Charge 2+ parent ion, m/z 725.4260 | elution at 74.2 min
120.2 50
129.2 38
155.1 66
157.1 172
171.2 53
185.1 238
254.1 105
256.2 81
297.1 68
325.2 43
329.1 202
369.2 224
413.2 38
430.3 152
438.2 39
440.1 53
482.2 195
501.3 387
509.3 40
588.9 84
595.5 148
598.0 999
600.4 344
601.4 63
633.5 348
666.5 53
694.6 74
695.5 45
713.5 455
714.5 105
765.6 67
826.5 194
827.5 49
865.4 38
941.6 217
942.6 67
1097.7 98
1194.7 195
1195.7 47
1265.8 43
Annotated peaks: 157.1: a2 or y1-H2O; 185.1: b2; 256.2: b3; 325.2: a4; 329.1: y3; 413.2: y4-NH3; 430.3: y4; 501.3: y5; 509.3: b6; 588.9: y12-H2O++; 598.0: y12++; 600.4: y6; 601.4: y6 isotope; 633.5: y13++; 713.5: y7; 714.5: y7 isotope; 826.5: y8; 827.5: y8 isotope; 941.6: y9; 942.6: y9 isotope; 1097.7: y11; 1194.7: y12; 1195.7: y12 isotope; 1265.8: y13
Ranked matches:
1. AIAPGVDILVATPGR, 0.99
Modified residues: none; Elemental formula: C65H112N18O19; Calculated mass: 1448.8351 Da; Intensity explained: 78%; Cleavages seen: 10 of 14; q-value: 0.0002; Source protein: DEAD-box ATP-dependent RNA helicase RhpA (Mchl_2794, B7KPP7); Taxon: Methylorubrum extorquens; Residues whose order the peaks leave open: A1-I2, G5-V6, P13-R15

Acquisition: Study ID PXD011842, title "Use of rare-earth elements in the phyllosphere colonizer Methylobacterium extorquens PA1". This one is from Methylorubrum extorquens PA1. Recorded for this sample: strain: PA1; material: bacterial cells. Proteins were digested with trypsin. Peptides were fragmented with HCD and the spectra were recorded on Orbitrap Fusion. Fragments were measured at unit resolution, so match them within 0.5 m/z.